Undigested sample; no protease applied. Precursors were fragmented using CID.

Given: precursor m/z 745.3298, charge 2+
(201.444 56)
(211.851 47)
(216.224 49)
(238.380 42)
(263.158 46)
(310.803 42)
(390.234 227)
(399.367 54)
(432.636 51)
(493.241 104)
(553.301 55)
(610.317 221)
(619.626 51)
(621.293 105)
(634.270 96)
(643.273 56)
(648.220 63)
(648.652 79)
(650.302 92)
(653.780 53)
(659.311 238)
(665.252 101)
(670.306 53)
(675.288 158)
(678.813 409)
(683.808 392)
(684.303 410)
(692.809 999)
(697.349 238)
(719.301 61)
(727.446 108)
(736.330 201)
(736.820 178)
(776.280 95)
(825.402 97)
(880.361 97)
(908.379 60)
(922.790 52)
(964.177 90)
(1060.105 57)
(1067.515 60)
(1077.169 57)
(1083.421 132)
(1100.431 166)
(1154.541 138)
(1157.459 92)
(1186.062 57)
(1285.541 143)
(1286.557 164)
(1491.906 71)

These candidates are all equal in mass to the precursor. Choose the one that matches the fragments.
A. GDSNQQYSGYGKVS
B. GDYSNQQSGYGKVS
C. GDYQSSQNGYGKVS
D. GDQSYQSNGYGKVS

Answer: B (GDYSNQQSGYGKVS). The counts of b and y ions that match are 10 for A, 14 for B, 10 for C and 9 for D.

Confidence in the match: confident
Assigned peaks: 390.234 (y4) | 553.301 (y5) | 610.317 (y6) | 634.270 (b12-H2O 2+) | 643.273 (b12 2+) | 648.220 (b6-NH3) | 650.302 (y12-H2O 2+) | 659.311 (y12 2+) | 665.252 (b6) | 683.808 (b13-H2O 2+) | 684.303 (b13-NH3 2+) | 692.809 (b13 2+) | 697.349 (y7) | 736.330 (p-H2O 2+) | 736.820 (p-NH3 2+) | 776.280 (b7-NH3) | 825.402 (y8) | 1067.515 (y10) | 1100.431 (b10) | 1154.541 (y11) | 1157.459 (b11) | 1285.541 (b12)